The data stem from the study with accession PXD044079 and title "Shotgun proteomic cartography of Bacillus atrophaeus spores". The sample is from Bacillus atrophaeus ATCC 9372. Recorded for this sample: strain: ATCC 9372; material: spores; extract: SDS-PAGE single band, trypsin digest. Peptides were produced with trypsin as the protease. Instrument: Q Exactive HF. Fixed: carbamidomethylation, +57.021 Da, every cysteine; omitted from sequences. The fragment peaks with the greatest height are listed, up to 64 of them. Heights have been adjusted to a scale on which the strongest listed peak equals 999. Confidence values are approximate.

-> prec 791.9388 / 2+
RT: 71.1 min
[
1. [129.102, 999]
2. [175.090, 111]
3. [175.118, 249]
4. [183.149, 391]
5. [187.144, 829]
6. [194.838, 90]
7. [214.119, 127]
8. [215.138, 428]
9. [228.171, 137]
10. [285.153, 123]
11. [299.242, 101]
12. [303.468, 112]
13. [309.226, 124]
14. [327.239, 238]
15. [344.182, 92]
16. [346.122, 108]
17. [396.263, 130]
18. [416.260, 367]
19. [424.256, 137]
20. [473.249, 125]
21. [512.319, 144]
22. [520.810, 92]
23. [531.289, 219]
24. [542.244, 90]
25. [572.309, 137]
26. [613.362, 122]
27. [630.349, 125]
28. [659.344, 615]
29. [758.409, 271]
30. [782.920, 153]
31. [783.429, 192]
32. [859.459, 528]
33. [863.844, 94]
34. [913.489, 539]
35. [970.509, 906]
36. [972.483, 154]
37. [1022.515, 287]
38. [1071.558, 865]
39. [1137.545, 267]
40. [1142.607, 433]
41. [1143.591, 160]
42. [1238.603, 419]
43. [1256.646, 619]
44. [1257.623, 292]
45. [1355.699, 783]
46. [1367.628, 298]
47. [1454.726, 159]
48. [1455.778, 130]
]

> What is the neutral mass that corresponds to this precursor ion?
Using (m/z − 1.00728) × 2, the mass is 1581.863 Da.

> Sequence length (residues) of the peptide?
Length: 14 residues.

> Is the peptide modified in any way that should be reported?
No, none to report.

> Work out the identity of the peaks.
175.12 [y1+], 214.12 [int. VN], 228.17 [b2+], 285.15 [int. VNA], 299.24 [a3+], 309.23 [b3-H2O+], 327.24 [b3+], 416.26 [y3+], 424.26 [b4-NH3+], 512.32 [b5+], 531.29 [y4+], 613.36 [b6+], 630.35 [y5+], 782.92 [parent-H2O++], 783.43 [parent-NH3++], 913.49 [y7+], 970.51 [y8+], 1071.56 [y9+], 1142.61 [y10+], 1256.65 [y11+], 1355.70 [y12+]

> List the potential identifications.
KVVNATGPWVDQLR, high, 99%